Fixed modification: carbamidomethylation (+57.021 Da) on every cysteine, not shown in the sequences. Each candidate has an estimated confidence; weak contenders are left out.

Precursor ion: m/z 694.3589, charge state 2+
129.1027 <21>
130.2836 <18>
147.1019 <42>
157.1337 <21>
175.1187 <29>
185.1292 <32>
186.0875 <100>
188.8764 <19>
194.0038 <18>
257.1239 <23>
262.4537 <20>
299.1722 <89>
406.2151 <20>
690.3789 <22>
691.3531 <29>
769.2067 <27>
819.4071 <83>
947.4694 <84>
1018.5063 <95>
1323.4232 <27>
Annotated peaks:
ion	m/z
y1	175.1187
y6	691.3531
y7	819.4071
y8	947.4694
y9	1018.5063
b2	185.1292
b3	299.1722
a2	157.1337
internal-AN	186.0875
internal-QQ	257.1239
Suggested sequence: IANAAQQMANVTR
ID confidence: firm, 99%
Alternatives: none in contention
Modifications: none; Chemical formula: C56H98N20O19S; Theoretical neutral mass: 1386.7038 Da; Share of listed intensity explained: 72%; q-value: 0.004; Stretches of unproven order: I1-A2, M8-T12

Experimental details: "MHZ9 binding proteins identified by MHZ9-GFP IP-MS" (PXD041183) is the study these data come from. The specimen is from Oryza sativa. The sample: material: etiolated seedlings; treatment: ethylene; dose: 10 μL/L; time: 8 h ethylene, 2-day-old seedlings; extract: GFP-Trap immunoprecipitation. The enzyme used for digestion was trypsin. Instrument of acquisition: Q Exactive.